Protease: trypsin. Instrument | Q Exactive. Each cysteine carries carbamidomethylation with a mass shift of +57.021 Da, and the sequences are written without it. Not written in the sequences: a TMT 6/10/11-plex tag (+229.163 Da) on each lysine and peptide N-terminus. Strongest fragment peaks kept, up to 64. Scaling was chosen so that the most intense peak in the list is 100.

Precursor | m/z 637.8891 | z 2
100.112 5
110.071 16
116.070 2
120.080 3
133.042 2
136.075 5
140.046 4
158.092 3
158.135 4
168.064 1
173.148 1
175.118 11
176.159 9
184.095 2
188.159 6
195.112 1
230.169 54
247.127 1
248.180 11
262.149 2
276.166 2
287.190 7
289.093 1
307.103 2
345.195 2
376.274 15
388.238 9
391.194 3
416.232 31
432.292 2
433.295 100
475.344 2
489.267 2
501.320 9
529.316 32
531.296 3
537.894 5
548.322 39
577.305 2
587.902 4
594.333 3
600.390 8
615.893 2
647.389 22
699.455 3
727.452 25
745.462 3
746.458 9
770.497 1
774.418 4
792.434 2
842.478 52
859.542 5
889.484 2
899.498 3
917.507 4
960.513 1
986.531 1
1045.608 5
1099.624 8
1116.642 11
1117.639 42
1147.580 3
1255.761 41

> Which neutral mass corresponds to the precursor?
The expression (m/z − 1.00728) × 2 evaluates to 1273.764 Da.

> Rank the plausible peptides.
GELVVN(deam)GK
Chance of being right: 99%

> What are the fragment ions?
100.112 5 unknown
110.071 16 unknown
116.070 2 unknown
120.080 3 unknown
133.042 2 unknown
136.075 5 unknown
140.046 4 unknown
158.092 3 unknown
158.135 4 unknown
168.064 1 unknown
173.148 1 unknown
175.118 11 unknown
176.159 9 unknown
184.095 2 unknown
188.159 6 unknown
195.112 1 unknown
230.169 54 whole tag
247.127 1 unknown
248.180 11 unknown
262.149 2 unknown
276.166 2 unknown
287.190 7 b(1)
289.093 1 unknown
307.103 2 unknown
345.195 2 unknown
376.274 15 y(1)
388.238 9 a(2)
391.194 3 unknown
416.232 31 b(2)
432.292 2 unknown
433.295 100 y(2)
475.344 2 unknown
489.267 2 unknown
501.320 9 a(3)
529.316 32 b(3)
531.296 3 y(3)-NH3
537.894 5 unknown
548.322 39 y(3)
577.305 2 unknown
587.902 4 unknown
594.333 3 unknown
600.390 8 unknown
615.893 2 unknown
647.389 22 y(4)
699.455 3 a(5)
727.452 25 b(5)
745.462 3 unknown
746.458 9 y(5)
770.497 1 unknown
774.418 4 unknown
792.434 2 unknown
842.478 52 b(6)
859.542 5 y(6)
889.484 2 unknown
899.498 3 b(7)
917.507 4 unknown
960.513 1 unknown
986.531 1 unknown
1045.608 5 unknown
1099.624 8 unknown
1116.642 11 unknown
1117.639 42 unknown
1147.580 3 unknown
1255.761 41 unknown

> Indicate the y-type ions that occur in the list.
y1, y2, y3, y4, y5 and y6.

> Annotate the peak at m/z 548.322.
The m/z 548.322 peak is y(3), meaning the last 3 residues (NGK), charge 1+.